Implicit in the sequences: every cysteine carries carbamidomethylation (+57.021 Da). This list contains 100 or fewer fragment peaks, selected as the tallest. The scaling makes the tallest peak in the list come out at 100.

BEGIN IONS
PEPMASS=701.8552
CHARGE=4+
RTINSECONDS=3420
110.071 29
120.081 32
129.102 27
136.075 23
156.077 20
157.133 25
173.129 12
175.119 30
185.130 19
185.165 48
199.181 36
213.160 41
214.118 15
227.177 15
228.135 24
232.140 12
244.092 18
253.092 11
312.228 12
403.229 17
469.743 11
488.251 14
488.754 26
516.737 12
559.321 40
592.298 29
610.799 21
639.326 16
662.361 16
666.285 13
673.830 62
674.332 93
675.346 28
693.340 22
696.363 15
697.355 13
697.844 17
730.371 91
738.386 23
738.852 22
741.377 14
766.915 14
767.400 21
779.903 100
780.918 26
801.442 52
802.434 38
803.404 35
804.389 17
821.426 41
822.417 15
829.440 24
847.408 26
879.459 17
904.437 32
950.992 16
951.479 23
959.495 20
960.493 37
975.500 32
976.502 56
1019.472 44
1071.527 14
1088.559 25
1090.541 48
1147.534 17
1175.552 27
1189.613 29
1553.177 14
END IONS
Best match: HN[Deamidated]GIDGLIPHQYIVVQDTEDGVVER - almost certain, 98%
Modifications: deamidation on N2 | Theoretical neutral mass: 2803.3777 Da | Precursor error: +5.0 ppm | Intensity explained: 41% | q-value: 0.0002 | Protein: SLIT-ROBO Rho GTPase-activating protein 2 (SRGAP2, O75044) | Organism: Homo sapiens | Order not shown by the fragments: H1-N2, G3-I8, P9-Q11, E19-D20, G21-V22, V23-E24
Labelled peaks: 110.071 -> imm(H), 136.075 -> imm(Y), 175.119 -> y1, 253.092 -> b2, 312.228 -> IVV internal, 403.229 -> y3, 559.321 -> y5, 592.298 -> b11^2+, 639.326 -> PHQYI internal, 673.830 -> b12^2+, 674.332 -> b12^2+ isotope, 697.355 -> prec-H2O^4+, 730.371 -> b13^2+, 779.903 -> b14^2+, 803.404 -> y7, 804.389 -> b8-NH3, 821.426 -> b8, 829.440 -> b15^2+, 904.437 -> y8, 950.992 -> b17^2+, 1019.472 -> y9, 1147.534 -> y10

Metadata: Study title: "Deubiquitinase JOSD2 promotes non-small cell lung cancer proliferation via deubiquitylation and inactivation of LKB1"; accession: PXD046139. Biological source: Homo sapiens. The study asks how the deubiquitinase JOSD2 promotes non-small cell lung cancer growth, and it identifies LKB1 as a substrate whose kinase activity JOSD2 suppresses. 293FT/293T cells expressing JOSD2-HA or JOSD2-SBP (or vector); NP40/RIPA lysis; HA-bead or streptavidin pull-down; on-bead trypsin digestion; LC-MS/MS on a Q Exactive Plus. Conditions of this sample: material: cell lysate affinity pull-down. Digestion of the proteins employed trypsin. MS/MS on Q Exactive Plus, fragmentation by HCD.